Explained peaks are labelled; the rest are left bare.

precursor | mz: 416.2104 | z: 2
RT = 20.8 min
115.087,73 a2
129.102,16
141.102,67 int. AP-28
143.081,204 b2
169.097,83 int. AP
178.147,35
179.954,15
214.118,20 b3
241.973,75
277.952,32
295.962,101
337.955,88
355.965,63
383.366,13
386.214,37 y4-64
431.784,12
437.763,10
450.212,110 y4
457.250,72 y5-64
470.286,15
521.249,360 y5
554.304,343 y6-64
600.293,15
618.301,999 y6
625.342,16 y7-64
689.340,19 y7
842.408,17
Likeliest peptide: AAAPAGRAM[+15.9949]
Match probability: 0.99
Other possibilities: none
Mods: oxidation on M9 | Chemical formula: C33H58N12O11S | Calculated monoisotopic mass: 830.4069 Da | Error: -0.8 ppm | Intensity explained: 83% | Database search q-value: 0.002 | Organism: Homo sapiens | Residues the ladder does not order: G6-M9

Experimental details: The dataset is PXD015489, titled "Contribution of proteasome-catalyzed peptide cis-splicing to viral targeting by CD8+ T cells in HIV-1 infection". The sample under study is from Homo sapiens. Recorded for this sample: strain: CD4.221 HLA-C*03:03 transfectant; material: B cell line cells; treatment: HIV-1 NL4-3 infection; extract: HLA class I-bound peptides (W6/32 immunoprecipitation). Was there a digestion step? No, the peptides were measured without protease treatment. Spectrometer: Orbitrap Fusion Lumos.